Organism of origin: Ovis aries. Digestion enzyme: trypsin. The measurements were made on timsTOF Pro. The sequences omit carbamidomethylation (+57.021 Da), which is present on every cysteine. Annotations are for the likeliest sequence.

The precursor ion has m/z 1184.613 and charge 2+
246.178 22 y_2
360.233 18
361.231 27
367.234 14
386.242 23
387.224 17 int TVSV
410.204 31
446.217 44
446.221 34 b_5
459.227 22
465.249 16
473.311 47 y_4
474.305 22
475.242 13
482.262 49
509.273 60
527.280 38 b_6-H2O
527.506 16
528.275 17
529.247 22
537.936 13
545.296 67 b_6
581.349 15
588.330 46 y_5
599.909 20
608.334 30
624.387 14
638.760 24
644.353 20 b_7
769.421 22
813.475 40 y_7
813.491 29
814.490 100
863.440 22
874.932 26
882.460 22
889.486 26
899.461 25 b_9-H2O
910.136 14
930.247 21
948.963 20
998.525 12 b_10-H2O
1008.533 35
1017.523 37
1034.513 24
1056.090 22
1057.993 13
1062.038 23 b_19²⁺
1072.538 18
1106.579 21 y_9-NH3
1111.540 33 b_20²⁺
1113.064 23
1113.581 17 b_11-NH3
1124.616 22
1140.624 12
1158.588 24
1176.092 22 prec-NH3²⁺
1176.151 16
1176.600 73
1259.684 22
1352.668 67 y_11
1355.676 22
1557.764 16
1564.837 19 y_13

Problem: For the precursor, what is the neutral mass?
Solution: Multiplying (m/z − 1.00728) by 2 gives a neutral mass of 2367.211 Da.

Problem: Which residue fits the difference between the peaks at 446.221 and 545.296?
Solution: The residue matching the gap of 99.075 is valine (V), residue mass 99.068.

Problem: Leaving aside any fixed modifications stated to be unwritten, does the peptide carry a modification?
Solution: None.

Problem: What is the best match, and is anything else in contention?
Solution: TGTVSVVCLVNDFYPKDINVK
How sure: confident, 99%
Also possible: none

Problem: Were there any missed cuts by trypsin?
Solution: The sequence shows 1: after K16.